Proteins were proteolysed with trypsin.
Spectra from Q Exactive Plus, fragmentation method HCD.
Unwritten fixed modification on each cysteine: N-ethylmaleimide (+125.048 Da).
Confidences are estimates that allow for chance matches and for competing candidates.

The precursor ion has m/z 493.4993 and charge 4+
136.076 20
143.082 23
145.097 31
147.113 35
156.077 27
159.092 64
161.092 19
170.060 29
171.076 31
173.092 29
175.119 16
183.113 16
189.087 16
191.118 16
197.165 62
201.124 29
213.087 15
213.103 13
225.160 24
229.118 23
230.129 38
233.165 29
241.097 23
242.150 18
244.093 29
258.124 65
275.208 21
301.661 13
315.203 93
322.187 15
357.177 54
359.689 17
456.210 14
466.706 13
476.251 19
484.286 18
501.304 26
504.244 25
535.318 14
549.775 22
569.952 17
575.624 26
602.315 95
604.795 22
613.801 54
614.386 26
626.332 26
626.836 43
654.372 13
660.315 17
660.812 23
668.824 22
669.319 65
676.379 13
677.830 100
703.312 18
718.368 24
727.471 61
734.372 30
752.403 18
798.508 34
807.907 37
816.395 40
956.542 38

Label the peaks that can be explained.
147.113 y1 | 201.124 a2 | 229.118 b2 | 357.177 b3 | 476.251 a4 | 504.244 b4 | 549.775 y8 2+ | 604.795 y9-H2O 2+ | 613.801 y9 2+ | 668.824 y10-H2O 2+ | 669.319 y10-NH3 2+ | 677.830 y10 2+ | 734.372 y11 2+ | 807.907 y12 2+

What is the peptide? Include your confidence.
LDQFIQQLRDTCTHK (99%)

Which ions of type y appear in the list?
y1, y8, y9, y10, y11 and y12.